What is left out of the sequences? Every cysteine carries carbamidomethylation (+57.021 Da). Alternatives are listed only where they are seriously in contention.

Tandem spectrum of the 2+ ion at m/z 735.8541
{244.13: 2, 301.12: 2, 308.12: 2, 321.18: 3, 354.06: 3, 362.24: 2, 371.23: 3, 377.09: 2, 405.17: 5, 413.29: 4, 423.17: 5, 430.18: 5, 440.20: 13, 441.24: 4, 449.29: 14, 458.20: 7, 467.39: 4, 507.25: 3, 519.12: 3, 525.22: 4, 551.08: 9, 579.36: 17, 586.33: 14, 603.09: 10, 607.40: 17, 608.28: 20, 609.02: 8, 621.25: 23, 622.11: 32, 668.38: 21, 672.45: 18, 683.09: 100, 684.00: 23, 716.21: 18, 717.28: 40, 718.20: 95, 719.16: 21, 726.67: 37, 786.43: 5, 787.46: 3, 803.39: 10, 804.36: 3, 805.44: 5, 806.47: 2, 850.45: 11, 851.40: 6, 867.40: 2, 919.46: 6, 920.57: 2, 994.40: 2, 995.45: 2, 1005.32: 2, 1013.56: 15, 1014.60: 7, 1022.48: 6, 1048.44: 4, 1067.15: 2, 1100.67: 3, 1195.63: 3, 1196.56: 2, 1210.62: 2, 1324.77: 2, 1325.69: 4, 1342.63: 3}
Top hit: KFFENHPSYSSK
Probability correct: 90%
Error: -0.2 ppm; Intensity explained: 17%; Cleavages seen: 7 of 11; Protein match: Vacuolar protein sorting-associated protein 1 (VPS1, P21576); Residues: 299-310; Protein's organism: Saccharomyces cerevisiae; Measured neutral mass: 1469.694 Da; Order not shown by the fragments: P7-Y9, S10-K12
Ion assignments:
- 321.18: y3
- 405.17: b3-H2O
- 423.17: b3
- 668.38: y6
- 726.67: precursor-H2O(2+)
- 786.43: b6-NH3
- 803.39: b6
- 804.36: b6 iso1
- 805.44: y7
- 806.47: y7 iso1
- 919.46: y8
- 920.57: y8 iso1
- 1048.44: y9
- 1195.63: y10
- 1196.56: y10 iso1
- 1325.69: y11-NH3
- 1342.63: y11

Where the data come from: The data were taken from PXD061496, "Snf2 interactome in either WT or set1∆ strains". Derived from Saccharomyces cerevisiae. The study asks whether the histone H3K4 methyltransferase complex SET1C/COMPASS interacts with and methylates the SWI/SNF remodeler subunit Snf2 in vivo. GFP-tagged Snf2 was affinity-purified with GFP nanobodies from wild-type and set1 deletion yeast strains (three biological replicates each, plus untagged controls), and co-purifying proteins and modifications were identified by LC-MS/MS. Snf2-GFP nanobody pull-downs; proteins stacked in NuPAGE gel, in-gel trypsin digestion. Conditions of this sample: material: Snf2-GFP affinity purification; extract: GFP nanobody pull-down, in-gel trypsin digest. Digestion of the proteins employed trypsin. Source instrument: Orbitrap Fusion. Fragment tolerance: 0.5 m/z.